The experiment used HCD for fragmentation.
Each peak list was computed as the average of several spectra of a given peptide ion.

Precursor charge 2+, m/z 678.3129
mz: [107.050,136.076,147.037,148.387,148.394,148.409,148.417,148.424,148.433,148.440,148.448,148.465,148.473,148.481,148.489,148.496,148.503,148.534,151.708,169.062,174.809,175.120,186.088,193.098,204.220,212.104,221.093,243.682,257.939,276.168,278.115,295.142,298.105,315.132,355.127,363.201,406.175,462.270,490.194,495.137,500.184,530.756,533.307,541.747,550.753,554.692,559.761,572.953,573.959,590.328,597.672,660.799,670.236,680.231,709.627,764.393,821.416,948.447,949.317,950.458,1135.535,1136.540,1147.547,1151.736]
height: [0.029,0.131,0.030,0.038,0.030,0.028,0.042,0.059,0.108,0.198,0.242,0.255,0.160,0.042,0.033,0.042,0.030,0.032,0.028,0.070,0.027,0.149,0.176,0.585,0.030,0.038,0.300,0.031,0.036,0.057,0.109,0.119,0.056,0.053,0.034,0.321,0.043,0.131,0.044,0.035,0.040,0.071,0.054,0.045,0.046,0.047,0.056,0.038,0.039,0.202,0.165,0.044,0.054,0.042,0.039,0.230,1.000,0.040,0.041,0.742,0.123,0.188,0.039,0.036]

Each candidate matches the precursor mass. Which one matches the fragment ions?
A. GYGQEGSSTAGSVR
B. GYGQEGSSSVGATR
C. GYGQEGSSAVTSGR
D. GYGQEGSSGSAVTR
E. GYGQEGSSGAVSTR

E. Ion types: b and y; matched: 9 for A, 10 for B, 9 for C, 11 for D and 13 for E.

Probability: 99%
Fragment ions: 821.416: y9; 950.458: y10; 193.098: a2; 363.201: y3; 221.093: b2; 764.393: y8; 590.328: y6; 186.088: internal GQ; 175.120: y1; 136.076: imm. Y; 462.270: y4; 1135.535: y12; 278.115: b3; 530.756: y11-18(2+); 276.168: y2; 559.761: y12-17(2+); 533.307: y5; 315.132: internal GQE; 406.175: b4